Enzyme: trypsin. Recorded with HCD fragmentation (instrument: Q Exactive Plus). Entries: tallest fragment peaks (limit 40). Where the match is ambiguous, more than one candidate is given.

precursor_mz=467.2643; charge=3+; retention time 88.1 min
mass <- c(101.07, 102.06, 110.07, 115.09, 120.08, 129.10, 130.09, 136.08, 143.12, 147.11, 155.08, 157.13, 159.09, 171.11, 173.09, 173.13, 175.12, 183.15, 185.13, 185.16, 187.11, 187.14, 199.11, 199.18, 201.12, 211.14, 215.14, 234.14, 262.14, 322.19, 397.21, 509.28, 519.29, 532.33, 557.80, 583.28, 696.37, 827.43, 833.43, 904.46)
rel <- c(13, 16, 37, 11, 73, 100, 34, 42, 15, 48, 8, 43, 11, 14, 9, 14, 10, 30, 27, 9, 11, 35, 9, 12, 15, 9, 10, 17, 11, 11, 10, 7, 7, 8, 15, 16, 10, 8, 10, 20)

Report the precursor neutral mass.
1398.771 Da, i.e. (m/z − 1.00728) × 3.

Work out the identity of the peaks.
* 147.11 = y1 +K
* 234.14 = y2 +S
* 397.21 = y3 +Y
* 199.11 = y3++
* 583.28 = y4 +W
* 696.37 = y5 +I
* 833.43 = y6 +H
* 904.46 = y7 +A
* 509.28 = y8++ +I
* 557.80 = y9++ +P
* 185.13 = b2 +LA
* 129.10 = y1-H2O
* 130.09 = y1-NH3
* 157.13 = a2
* 155.08 = internal-AT-H2O
* 173.09 = internal-AT
* 183.15 = internal-PI-CO
* 211.14 = internal-PI
* 322.19 = internal-IAH
* 110.07 = H immonium
* 136.08 = Y immonium
* 159.09 = W immonium

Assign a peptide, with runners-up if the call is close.
LATPIAHIWYSK
Confidence: 99%

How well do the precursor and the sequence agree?
Calc. m/z 467.2626, error +3.6 ppm.

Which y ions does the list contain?
y1, y2, y3, y4, y5, y6, y7, y8 and y9.

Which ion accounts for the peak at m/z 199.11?
The ion y3++ accounts for m/z 199.11: the last 3 residues (YSK), charge 2+.